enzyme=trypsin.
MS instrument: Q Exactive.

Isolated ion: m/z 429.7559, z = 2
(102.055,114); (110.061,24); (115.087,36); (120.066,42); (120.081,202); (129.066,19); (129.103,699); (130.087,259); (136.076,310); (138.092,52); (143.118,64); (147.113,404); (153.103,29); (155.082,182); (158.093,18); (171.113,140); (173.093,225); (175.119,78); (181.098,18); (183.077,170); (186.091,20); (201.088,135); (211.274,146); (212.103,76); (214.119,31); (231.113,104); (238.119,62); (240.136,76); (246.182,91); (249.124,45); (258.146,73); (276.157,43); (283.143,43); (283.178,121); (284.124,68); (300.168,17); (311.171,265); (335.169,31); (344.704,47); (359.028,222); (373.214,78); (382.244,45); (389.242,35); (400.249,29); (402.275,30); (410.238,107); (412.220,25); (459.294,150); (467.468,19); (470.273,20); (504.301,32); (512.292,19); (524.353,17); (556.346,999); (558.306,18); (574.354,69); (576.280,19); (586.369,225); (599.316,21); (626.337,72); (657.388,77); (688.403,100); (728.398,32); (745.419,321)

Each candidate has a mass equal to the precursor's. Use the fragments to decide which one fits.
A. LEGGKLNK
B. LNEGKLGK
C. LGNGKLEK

The answer is C. Matched b and y ions stand at 3 for A, 3 for B and 10 for C.

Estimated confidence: 0.99
Fragment matches:
102.055	imm. E
129.103	y(1)-H2O
130.087	y(1)-NH3
143.118	a(2)
147.113	y(1)
153.103	b(2)-H2O
171.113	b(2)
258.146	y(2)-H2O
276.157	y(2)
283.178	b(6)-H2O++
300.168	int NGK
344.704	y(6)++
373.214	y(7)++
389.242	y(3)
470.273	b(5)
556.346	y(5)-H2O
574.354	y(5)
688.403	y(6)
728.398	y(7)-NH3
745.419	y(7)